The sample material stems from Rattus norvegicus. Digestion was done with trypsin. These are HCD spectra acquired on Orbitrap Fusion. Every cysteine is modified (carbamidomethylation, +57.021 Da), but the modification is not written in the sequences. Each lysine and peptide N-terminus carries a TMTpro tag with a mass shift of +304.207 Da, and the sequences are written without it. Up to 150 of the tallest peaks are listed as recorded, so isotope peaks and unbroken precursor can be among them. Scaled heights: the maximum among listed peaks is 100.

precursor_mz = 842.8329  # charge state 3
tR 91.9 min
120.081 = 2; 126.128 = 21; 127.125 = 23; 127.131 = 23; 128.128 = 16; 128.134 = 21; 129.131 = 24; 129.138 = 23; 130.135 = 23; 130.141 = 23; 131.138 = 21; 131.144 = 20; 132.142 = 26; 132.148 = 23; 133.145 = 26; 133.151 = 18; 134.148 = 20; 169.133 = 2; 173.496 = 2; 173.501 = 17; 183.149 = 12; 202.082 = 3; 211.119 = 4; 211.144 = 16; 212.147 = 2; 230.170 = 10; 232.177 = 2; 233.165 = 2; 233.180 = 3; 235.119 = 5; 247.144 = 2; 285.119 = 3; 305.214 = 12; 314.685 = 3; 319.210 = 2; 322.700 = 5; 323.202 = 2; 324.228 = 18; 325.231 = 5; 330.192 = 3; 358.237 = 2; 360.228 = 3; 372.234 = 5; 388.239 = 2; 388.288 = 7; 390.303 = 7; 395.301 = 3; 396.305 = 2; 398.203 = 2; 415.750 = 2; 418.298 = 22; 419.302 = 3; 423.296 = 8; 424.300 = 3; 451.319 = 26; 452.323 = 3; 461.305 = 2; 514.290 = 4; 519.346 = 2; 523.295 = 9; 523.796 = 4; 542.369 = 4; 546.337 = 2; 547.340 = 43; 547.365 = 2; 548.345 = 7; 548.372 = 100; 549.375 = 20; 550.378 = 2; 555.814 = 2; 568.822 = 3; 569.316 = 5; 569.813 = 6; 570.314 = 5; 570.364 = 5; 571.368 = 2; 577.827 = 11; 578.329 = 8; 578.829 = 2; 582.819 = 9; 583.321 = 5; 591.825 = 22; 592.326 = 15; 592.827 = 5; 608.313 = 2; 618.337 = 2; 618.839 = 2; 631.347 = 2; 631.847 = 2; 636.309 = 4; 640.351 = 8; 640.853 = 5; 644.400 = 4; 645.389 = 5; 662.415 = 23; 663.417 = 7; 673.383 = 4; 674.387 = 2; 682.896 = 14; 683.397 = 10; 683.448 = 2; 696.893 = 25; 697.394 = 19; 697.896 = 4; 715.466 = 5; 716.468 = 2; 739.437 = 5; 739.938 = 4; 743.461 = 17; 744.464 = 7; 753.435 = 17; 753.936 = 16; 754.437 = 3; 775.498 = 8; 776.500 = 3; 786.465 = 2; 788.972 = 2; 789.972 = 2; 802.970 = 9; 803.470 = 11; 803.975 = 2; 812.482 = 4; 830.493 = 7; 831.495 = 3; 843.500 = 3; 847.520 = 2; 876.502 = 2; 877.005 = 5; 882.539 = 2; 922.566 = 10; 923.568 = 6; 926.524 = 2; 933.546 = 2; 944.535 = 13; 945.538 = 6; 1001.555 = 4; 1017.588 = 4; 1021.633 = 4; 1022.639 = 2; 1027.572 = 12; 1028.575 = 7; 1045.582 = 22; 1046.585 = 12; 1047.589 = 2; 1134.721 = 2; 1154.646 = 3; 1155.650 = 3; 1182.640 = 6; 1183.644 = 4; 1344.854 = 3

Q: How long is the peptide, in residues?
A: It has 17 residues.

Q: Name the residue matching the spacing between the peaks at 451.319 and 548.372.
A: The step is 97.053; proline (P) has residue mass 97.053 and matches it.

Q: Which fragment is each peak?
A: 120.08 -> immonium F; 126.13 -> reporter; 127.13 -> reporter; 127.13 -> reporter; 128.13 -> reporter; 128.13 -> reporter; 129.13 -> reporter; 129.14 -> reporter; 130.14 -> reporter; 130.14 -> reporter; 131.14 -> reporter; 131.14 -> reporter; 132.14 -> reporter; 132.15 -> reporter; 133.15 -> reporter; 133.15 -> reporter; 134.15 -> reporter; 183.15 -> internal PL-CO; 202.08 -> internal SN; 211.14 -> internal PL; 212.15 -> internal PL isotope; 235.12 -> internal HP; 247.14 -> internal VF; 305.21 -> intact tag; 324.23 -> internal PLL; 325.23 -> internal PLL isotope; 360.23 -> internal LVF; 390.30 -> a1; 398.20 -> internal PVSN; 418.30 -> b1; 419.30 -> b1 isotope; 423.30 -> internal PLLV; 424.30 -> internal PLLV isotope; 451.32 -> y1; 452.32 -> y1 isotope; 519.35 -> a2; 547.34 -> b2; 548.35 -> b2 isotope; 548.37 -> y2; 549.38 -> y2 isotope; 550.38 -> y2 2nd isotope; 570.36 -> internal PLLVF; 571.37 -> internal PLLVF isotope; 582.82 -> b8-H2O++; 583.32 -> b8-H2O++ isotope; 591.83 -> b8++; 592.33 -> b8++ isotope; 592.83 -> b8++ 2nd isotope; 631.35 -> b9-H2O++; 631.85 -> b9-H2O++ isotope; 636.31 -> internal PVSNTH; 640.35 -> b9++; 640.85 -> b9++ isotope; 644.40 -> y3-H2O; 645.39 -> y3-NH3; 662.42 -> y3; 663.42 -> y3 isotope; 683.45 -> internal PLLVFI; 696.89 -> b10++; 697.39 -> b10++ isotope; 697.90 -> b10++ 2nd isotope; 715.47 -> a4; 716.47 -> a4 isotope; 743.46 -> b4; 744.46 -> b4 isotope; 753.44 -> b11++; 753.94 -> b11++ isotope; 754.44 -> b11++ 2nd isotope; 775.50 -> y4; 776.50 -> y4 isotope; 802.97 -> b12++; 803.47 -> b12++ isotope; 803.98 -> b12++ 2nd isotope; 812.48 -> b5-H2O; 830.49 -> b5; 831.50 -> b5 isotope; 876.50 -> b13++; 922.57 -> y5; 923.57 -> y5 isotope; 926.52 -> b6-H2O; 933.55 -> y14-NH3++; 944.54 -> b6; 945.54 -> b6 isotope; 1017.59 -> a7; 1021.63 -> y6; 1022.64 -> y6 isotope; 1027.57 -> b7-H2O; 1028.58 -> b7-H2O isotope; 1045.58 -> b7; 1046.59 -> b7 isotope; 1047.59 -> b7 2nd isotope; 1134.72 -> y7; 1154.65 -> a8; 1155.65 -> a8 isotope; 1182.64 -> b8; 1183.64 -> b8 isotope; 1344.85 -> y9

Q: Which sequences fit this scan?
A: IEPVSNTHPLLVFINPK
Confidence: confident
Close rivals: n/a

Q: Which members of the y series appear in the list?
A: y1, y2, y3, y4, y5, y6, y7 and y9.

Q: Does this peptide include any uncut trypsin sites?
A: No site was missed.

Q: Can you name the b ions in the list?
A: b1, b2, b4, b5, b6, b7, b8, b9, b10, b11, b12 and b13.